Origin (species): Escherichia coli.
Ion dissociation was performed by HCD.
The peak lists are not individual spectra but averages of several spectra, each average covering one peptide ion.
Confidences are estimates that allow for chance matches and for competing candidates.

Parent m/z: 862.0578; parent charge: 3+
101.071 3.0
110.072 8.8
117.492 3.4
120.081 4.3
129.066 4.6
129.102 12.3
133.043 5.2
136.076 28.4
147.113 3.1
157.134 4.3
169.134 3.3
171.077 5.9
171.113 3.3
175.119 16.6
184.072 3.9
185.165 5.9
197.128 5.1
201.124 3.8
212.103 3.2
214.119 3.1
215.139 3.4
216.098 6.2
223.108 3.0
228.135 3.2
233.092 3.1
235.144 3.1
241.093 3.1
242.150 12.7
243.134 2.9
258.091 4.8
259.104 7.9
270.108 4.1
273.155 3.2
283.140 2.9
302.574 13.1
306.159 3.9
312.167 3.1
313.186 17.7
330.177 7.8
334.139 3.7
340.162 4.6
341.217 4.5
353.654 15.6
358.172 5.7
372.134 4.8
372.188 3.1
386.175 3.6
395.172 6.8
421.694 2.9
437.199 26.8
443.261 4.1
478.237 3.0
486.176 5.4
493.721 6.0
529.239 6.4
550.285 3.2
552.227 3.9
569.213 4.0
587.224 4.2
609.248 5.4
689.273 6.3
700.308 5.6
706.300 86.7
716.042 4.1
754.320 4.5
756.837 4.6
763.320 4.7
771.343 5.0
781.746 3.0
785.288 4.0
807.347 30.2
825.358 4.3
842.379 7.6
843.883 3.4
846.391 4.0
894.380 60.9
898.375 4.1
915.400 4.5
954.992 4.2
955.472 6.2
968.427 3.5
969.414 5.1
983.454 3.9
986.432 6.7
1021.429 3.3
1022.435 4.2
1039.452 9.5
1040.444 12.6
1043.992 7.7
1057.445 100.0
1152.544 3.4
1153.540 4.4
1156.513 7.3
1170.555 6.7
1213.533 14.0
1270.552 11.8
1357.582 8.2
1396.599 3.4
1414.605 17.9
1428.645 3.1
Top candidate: GASPC[+57.0215]NNTLAAIGSGGVYSTPGDMMR, 99%
PTMs: carbamidomethylation on C5; Monoisotopic mass: 2583.1516 Da; Intensity explained: 61%; From protein: D-alanyl-D-alanine-carboxypeptidase/endopeptidase AmpH (ampH, P0AD70); Position in protein: 238-263
Explained peaks:
175.119,y1
306.159,y2
437.199,y3
552.227,y4
609.248,y5
706.300,y6
353.654,y6²⁺
807.347,y7
894.380,y8
1156.513,y10
1213.533,y11
1270.552,y12
1357.582,y13
1414.605,y14
129.066,b2
216.098,b3
587.224,b6
915.400,b9
986.432,b10
1170.555,b12
1428.645,b16
689.273,y6-NH3
395.172,y7-H2O²⁺
1396.599,y14-H2O
569.213,b6-H2O
785.288,b8-NH3
898.375,b9-NH3
968.427,b10-H2O
969.414,b10-NH3
1039.452,b11-H2O
1040.444,b11-NH3
1152.544,b12-H2O
1153.540,b12-NH3
101.071,a2
171.113,int(IG)
197.128,int(TL-H2O)
214.119,int(GGV)
215.139,int(TL)
242.150,int(AIG)
258.091,int(PC[+57.0215])
259.104,int(GSGG)
270.108,int(PGD)
313.186,int(AAIG)
372.134,int(PC[+57.0215]N)
486.176,int(PC[+57.0215]NN)
700.308,int(PC[+57.0215]NNTL)
133.043,immonium C(cam)
136.076,immonium Y